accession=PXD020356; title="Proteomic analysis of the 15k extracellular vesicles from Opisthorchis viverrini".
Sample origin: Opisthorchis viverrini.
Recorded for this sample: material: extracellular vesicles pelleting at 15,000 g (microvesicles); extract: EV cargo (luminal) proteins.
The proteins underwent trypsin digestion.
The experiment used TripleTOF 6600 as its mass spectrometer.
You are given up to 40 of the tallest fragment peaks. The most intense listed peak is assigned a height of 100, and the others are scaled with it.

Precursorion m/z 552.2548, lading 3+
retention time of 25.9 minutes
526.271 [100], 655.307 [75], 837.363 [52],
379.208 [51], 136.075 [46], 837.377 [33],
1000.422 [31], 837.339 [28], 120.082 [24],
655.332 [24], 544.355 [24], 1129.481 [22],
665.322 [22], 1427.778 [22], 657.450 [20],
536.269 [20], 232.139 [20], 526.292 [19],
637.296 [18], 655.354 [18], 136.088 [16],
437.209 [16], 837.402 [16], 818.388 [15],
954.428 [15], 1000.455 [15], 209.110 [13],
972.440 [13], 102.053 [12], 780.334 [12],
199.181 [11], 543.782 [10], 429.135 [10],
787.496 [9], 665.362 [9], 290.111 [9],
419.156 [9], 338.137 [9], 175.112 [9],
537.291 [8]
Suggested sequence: AHEVVEDGYEFFGR, probability 99%
Chemical formula: C75H103N19O24
Calculated mass: 1653.7423 Da
Precursor mass error: +0.1 ppm
Matched intensity: 46%
Cleavages seen: 7 of 13
Source protein: Serine/threonine-protein phosphatase (T265_03762, A0A074ZQJ9)
Taxon: Opisthorchis viverrini
Order not shown by the fragments: A1-V4, V5-E6, D7-G8, G13-R14
Fragment assignments: imm. F (120.08) | imm. Y (136.08) | y2 (232.14) | y3 (379.21) | b4 (437.21) | y4 (526.27) | y5 (655.33) | b6 (665.32) | y6 (818.39) | b8 (837.38) | y8-H2O (972.44) | b9 (1000.42) | b10 (1129.48)